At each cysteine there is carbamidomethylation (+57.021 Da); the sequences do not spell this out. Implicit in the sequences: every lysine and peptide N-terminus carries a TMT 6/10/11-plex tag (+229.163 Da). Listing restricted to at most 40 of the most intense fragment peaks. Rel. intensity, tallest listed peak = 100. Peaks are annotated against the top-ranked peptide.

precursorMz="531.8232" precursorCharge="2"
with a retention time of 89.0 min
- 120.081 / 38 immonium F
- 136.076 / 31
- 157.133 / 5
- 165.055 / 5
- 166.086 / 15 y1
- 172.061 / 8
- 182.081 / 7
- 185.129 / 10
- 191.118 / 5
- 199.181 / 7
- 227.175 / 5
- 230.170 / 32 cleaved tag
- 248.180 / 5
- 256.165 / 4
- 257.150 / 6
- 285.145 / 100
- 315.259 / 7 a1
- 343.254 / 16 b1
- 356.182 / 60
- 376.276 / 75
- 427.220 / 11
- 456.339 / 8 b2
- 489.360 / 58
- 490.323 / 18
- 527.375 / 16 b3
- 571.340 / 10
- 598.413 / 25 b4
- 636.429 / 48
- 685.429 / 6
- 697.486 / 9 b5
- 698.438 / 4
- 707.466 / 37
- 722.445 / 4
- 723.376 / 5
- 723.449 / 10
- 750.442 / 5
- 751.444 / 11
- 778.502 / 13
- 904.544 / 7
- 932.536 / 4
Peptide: LLAAVEAF
Confidence in the match: leaning, 80%

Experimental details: The sample was obtained from Homo sapiens. Conditions of this sample: strain: HEK293; material: cell lysate; treatment: anti-myc co-immunoprecipitation (PMP22 bait); extract: anti-myc immunoprecipitate; method: TMT 6-plex, MudPIT LC-MS/MS. The enzyme used for digestion was trypsin. Fragmentation was carried out by HCD.